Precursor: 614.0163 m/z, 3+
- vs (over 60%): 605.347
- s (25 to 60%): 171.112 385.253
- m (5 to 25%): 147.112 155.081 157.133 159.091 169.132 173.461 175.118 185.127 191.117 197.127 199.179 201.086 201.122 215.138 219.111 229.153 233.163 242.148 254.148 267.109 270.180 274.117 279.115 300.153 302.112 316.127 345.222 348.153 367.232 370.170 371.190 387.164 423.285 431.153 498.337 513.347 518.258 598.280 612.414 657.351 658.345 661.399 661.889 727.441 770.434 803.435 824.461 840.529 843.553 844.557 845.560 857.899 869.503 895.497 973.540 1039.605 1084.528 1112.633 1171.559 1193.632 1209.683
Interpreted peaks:
175.12 → y1 +R
385.25 → y3 +PI
513.35 → y4 +K
612.41 → y5 +V
727.44 → y6 +D
840.53 → y7 +I
1112.63 → y10 +GSQ
1209.68 → y11 +P
605.35 → y11++
661.89 → y12++ +L
171.11 → b2 +GI
300.15 → b3 +E
371.19 → b4 +A
518.26 → b5 +F
824.46 → b16-H2O++
348.15 → internal EAF
370.17 → internal PGSQ
598.28 → internal PGSQID
Likeliest peptide: GIEAFLPGSQIDVKPIR
Estimated confidence: 99%
PTMs: none
Chemical formula: C84H138N22O24
Theoretical neutral mass: 1839.0254 Da
Mass error: +0.9 ppm
Bonds covered: 12 of 16
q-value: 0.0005
Termini: one end was not made by the enzyme
Order taken from the database: G1-I2, G8-Q10, P15-I16

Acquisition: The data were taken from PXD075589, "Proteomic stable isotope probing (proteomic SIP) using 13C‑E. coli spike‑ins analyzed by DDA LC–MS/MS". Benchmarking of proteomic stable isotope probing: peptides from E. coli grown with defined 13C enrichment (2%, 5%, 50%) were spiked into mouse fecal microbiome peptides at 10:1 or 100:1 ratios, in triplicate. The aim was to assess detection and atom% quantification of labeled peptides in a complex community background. Sample details: organism: mouse gut microbiome with Escherichia coli spike-in; material: feces peptides spiked with E. coli peptides; treatment: 13C-labeled E. coli peptide spike-in; dose: 50 atom% 13C. The proteins underwent trypsin digestion. Instrument used: Orbitrap Fusion. Fragmentation used: HCD.